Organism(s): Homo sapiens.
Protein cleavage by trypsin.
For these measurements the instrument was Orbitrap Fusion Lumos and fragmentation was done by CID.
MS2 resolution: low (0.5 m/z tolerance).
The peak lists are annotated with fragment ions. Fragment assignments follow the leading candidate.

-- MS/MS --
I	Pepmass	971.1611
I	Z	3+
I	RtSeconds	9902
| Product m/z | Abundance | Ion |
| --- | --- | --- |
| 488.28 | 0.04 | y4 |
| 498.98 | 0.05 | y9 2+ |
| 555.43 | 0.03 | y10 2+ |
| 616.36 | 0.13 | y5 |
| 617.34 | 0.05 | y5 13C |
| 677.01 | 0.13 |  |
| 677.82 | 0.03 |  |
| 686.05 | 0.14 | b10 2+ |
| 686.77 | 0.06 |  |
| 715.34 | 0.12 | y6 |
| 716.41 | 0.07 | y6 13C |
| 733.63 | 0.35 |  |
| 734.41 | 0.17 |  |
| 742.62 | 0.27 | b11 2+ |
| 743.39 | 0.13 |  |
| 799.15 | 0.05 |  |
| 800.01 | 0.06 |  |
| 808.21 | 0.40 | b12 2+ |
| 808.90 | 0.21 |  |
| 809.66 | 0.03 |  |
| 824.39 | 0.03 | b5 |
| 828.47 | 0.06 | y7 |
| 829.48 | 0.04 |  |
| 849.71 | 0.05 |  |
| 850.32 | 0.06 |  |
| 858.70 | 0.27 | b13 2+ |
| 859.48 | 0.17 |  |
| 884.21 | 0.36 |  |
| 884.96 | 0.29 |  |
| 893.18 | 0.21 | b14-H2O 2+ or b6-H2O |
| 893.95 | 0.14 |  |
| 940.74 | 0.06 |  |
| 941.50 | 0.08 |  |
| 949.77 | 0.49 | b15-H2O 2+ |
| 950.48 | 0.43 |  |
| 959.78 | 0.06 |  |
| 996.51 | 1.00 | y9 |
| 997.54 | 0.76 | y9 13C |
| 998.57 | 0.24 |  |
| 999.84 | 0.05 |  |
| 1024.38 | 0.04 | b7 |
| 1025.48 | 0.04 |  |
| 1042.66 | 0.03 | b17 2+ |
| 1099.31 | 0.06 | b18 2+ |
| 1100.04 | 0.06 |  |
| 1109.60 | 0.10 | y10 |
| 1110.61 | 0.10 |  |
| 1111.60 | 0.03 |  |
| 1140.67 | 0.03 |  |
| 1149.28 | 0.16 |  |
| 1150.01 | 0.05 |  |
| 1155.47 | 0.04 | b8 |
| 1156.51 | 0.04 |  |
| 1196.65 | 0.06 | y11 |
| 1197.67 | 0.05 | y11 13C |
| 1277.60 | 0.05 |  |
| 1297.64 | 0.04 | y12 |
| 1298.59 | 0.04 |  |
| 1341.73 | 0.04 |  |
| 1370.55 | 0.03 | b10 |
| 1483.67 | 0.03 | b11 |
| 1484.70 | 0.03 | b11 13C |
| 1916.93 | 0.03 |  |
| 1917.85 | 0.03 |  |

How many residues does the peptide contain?
24 residues.

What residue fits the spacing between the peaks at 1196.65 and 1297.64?
The gap comes to 100.99. The residue that fits is threonine (T), residue mass 101.05.

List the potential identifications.
(+229.16)-DAC(+57.02)FTSLMNTLMTSLPALVQQQGR (confidence 99%)

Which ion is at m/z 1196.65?
m/z: 1196.65 | Ion: y11 | Description: the last 11 residues (SLPALVQQQGR), charge 1+